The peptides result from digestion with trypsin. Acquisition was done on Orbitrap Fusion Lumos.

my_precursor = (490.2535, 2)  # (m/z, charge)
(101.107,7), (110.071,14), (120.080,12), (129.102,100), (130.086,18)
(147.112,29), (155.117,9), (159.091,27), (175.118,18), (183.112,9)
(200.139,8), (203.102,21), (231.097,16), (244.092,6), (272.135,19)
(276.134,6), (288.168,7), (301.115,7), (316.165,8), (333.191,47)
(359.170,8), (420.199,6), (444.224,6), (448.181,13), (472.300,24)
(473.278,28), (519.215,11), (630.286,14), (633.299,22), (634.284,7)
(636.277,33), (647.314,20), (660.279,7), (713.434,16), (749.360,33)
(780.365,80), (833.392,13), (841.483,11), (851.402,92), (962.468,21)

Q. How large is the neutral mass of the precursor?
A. A neutral mass of 978.492 Da follows from (m/z − 1.00728) × 2.

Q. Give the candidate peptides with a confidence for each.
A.
1. KAFGNEWK (confidence 0.99)

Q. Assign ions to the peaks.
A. {"a1": 101.107, "Imm-F": 120.080, "y1-18": 129.102, "y1-17": 130.086, "y1": 147.112, "Imm-W": 159.091, "b2-17": 183.112, "b2": 200.139, "int NE": 244.092, "int AFG": 276.134, "int GNE": 301.115, "y2-17": 316.165, "y2": 333.191, "y3-18": 444.224, "int FGNE": 448.181, "b6-17": 630.286, "y5": 633.299, "b6": 647.314, "y6": 780.365, "b7": 833.392, "y7": 851.402}

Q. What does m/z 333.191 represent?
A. The ion observed at m/z 333.191 is y2. It represents the last 2 residues (WK), charge 1+.